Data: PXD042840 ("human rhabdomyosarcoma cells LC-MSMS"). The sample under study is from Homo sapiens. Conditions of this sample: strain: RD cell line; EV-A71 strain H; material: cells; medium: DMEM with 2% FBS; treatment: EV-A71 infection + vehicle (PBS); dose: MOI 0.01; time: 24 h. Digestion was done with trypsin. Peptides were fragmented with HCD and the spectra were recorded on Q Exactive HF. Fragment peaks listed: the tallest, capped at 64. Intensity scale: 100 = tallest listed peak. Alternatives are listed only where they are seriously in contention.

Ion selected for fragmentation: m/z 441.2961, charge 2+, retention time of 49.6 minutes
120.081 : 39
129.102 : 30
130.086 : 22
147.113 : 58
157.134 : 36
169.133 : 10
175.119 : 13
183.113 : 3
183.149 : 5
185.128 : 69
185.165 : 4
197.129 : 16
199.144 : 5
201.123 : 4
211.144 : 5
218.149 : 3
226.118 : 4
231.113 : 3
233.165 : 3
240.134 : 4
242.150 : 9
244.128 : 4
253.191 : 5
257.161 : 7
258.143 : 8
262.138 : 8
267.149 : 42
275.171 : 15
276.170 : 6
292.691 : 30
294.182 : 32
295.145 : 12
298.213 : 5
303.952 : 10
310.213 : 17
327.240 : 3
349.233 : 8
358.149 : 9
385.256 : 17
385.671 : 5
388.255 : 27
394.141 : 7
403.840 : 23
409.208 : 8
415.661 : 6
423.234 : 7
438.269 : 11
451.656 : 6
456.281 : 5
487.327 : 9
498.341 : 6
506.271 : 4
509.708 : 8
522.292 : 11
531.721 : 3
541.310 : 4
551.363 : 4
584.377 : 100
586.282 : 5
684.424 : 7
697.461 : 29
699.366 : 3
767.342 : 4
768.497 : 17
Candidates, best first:
#1 LALPRRR, secure
Formula: C38H72N16O8
Calculated mass: 880.5719 Da
Matched intensity: 35%
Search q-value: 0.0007
Species: Homo sapiens
Neutral mass: 880.578 Da
Residues the ladder does not order: none
Assigned peaks: 157.134 (a2) | 175.119 (y1) | 185.128 (b2) | 292.691 (y4²⁺) | 298.213 (b3) | 349.233 (y5²⁺) | 487.327 (y3) | 551.363 (b5) | 584.377 (y4) | 697.461 (y5) | 768.497 (y6)